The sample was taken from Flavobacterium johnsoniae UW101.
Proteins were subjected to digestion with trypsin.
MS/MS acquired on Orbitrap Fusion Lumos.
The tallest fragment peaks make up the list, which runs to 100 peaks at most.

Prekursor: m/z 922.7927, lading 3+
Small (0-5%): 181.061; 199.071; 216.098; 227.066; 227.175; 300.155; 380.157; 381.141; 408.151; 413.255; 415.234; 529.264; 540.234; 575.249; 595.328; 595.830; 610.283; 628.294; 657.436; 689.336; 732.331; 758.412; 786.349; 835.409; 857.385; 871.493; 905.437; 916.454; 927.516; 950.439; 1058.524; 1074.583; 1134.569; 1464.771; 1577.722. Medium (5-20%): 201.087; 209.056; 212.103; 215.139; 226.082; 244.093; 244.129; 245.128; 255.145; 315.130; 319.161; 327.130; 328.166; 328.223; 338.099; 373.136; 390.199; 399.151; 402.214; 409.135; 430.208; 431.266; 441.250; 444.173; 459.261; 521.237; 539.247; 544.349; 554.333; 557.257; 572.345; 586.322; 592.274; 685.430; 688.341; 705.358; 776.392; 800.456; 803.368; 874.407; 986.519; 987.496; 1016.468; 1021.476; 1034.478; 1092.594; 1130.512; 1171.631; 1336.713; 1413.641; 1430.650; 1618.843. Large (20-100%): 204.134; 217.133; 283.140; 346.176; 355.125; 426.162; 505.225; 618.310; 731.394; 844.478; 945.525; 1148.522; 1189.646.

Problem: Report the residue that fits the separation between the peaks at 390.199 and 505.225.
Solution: Between the peaks lies a gap of 115.026, matching aspartate (D), for which the residue mass is 115.027.

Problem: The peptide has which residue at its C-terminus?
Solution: Lysine, written K.

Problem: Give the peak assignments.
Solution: 201.09 (internal EA) | 204.13 (y2) | 212.10 (internal NP) | 215.14 (internal TL) | 216.10 (a2) | 217.13 (internal FP-CO) | 226.08 (b2-H2O) | 227.07 (b2-NH3) | 227.18 (internal LL) | 244.09 (b2) | 244.13 (internal DK) | 245.13 (internal FP) | 283.14 (internal PGGA) | 300.16 (internal LAD) | 315.13 (internal NEA) | 319.16 (y3) | 328.17 (internal PFT-H2O) | 328.22 (internal TLL) | 346.18 (internal PFT) | 355.13 (b3-H2O) | 373.14 (b3) | 390.20 (y4) | 426.16 (b4-H2O) | 430.21 (internal PGGAF) | 444.17 (b4) | 459.26 (internal PFTL) | 505.23 (y5) | 521.24 (internal DKYN) | 529.26 (a5) | 539.25 (b5-H2O) | 540.23 (b5-NH3) | 557.26 (b5) | 572.35 (internal PFTLL) | 586.32 (y11-H2O++) | 595.33 (y11++) | 595.83 (y11++ isotope) | 610.28 (b6-H2O) | 618.31 (y6) | 628.29 (b6) | 685.43 (internal PFTLLL) | 731.39 (y7) | 844.48 (y8) | 927.52 (y9-H2O) | 945.53 (y9) | 1016.47 (b9-H2O) | 1034.48 (b9) | 1074.58 (y10-H2O) | 1092.59 (y10) | 1130.51 (b10-H2O) | 1148.52 (b10) | 1171.63 (y11-H2O) | 1189.65 (y11) | 1336.71 (y12) | 1430.65 (b14) | 1464.77 (y14) | 1577.72 (b15) | 1618.84 (y16)

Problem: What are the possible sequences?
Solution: ENEALADKYNPGGAFPFTLLLDADGK, probability 99%